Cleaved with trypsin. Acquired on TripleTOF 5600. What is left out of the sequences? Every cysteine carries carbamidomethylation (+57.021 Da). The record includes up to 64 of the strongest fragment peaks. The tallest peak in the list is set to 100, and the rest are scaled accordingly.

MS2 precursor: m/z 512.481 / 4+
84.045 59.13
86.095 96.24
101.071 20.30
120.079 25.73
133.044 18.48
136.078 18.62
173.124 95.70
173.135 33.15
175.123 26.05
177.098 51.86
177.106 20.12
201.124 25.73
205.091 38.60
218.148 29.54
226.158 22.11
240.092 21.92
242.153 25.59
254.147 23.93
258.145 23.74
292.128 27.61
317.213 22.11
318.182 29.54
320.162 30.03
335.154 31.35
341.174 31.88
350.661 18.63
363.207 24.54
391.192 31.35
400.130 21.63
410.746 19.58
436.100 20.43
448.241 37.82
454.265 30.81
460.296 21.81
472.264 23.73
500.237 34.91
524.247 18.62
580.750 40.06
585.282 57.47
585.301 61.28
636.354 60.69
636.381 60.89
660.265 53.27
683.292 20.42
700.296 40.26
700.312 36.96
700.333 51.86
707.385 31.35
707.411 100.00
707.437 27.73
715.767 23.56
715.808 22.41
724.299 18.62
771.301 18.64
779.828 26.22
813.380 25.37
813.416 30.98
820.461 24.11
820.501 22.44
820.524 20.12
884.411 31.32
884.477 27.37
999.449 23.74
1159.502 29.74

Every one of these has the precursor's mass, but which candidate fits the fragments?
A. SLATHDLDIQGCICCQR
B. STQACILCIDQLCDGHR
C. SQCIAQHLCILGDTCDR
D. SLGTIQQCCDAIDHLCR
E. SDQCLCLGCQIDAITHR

It's D: SLGTIQQCCDAIDHLCR. Series b and y, matched ions: 1 for A, 0 for B, 0 for C, 13 for D and 0 for E.

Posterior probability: 99%
Matched peaks:
- y2, 335.154
- y3, 448.241
- y4, 585.301
- y5, 700.312
- y5^2, 350.661
- y6, 813.416
- y8, 999.449
- y8^2, 500.237
- y9, 1159.502
- y10^2, 660.265
- y11^2, 724.299
- b2, 201.124
- b3, 258.145
- y5-17, 683.292
- y12-17^2, 779.828
- b5-18, 454.265
- imm(Q-17), 84.045
- imm(L/I), 86.095
- imm(Q), 101.071
- imm(C(cam)), 133.044